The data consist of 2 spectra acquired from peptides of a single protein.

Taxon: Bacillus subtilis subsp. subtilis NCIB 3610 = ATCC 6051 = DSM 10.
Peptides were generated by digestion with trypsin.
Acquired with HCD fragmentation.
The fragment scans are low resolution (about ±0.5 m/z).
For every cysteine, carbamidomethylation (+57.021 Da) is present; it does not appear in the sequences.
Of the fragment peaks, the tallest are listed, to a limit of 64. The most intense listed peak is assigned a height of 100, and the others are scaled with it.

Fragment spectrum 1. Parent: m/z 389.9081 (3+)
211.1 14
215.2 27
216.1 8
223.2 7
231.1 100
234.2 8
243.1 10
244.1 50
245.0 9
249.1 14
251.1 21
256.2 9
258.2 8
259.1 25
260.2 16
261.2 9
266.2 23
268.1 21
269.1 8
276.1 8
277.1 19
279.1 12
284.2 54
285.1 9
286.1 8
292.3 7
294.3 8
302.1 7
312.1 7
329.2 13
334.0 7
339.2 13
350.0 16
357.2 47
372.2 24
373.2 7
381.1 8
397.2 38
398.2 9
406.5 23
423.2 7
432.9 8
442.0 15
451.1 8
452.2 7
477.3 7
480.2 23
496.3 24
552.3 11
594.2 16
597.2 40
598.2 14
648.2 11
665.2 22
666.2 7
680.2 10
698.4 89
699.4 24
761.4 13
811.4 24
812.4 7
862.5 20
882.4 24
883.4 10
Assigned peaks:
- 284.2: y(2)
- 397.2: y(3)
- 496.3: y(4)
- 597.2: y(5)
- 698.4: y(6)
- 350.0: y(6)^2
- 811.4: y(7)
- 406.5: y(7)^2
- 882.4: y(8)
- 442.0: y(8)^2
- 477.3: y(9)^2
- 215.2: b(2)
- 357.2: b(4)
- 432.9: y(8)-H2O^2
- 268.1: b(3)-H2O
- 339.2: b(4)-H2O
- 277.1: b(6)-H2O^2
- 258.2: a(3)
- 329.2: a(4)
- 398.2: y(3) iso1
- 598.2: y(5) iso1
- 699.4: y(6) iso1
- 812.4: y(7) iso1
- 883.4: y(8) iso1
Ranked matches: {"LTAAITTVLHK": "confident"}

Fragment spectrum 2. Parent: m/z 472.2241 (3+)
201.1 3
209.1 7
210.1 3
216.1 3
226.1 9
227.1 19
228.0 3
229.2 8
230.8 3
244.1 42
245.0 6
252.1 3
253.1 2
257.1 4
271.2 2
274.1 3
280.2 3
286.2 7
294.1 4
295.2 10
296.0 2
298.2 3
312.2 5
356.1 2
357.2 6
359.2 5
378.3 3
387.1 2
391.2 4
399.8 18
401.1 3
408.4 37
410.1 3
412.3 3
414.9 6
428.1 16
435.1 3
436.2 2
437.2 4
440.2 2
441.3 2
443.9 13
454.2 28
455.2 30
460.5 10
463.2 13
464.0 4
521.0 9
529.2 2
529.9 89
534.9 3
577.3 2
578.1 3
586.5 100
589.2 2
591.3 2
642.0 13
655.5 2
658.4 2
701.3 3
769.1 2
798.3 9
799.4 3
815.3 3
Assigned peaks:
- 460.5: y(3)
- 589.2: y(4)
- 295.2: y(4)^2
- 408.4: y(6)^2
- 443.9: y(7)^2
- 529.9: y(9)^2
- 586.5: y(10)^2
- 244.1: b(2)
- 357.2: b(3)
- 529.2: b(5)
- 463.2: y(8)-H2O^2
- 521.0: y(9)-H2O^2
- 226.1: b(2)-H2O
- 227.1: b(2)-NH3
- 454.2: b(4)-H2O
- 455.2: b(4)-NH3
- 216.1: a(2)
- 798.3: y(6)-NH3 or a(8)
Ranked matches: {"DQIDGAPEERER": "confident"}

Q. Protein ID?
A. Elongation factor Tu (tuf, P33166).

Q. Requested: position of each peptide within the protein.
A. LTAAITTVLHK (28-38), DQIDGAPEERER (49-60).

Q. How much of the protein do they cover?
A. 6%, that is 23 of 396 residues.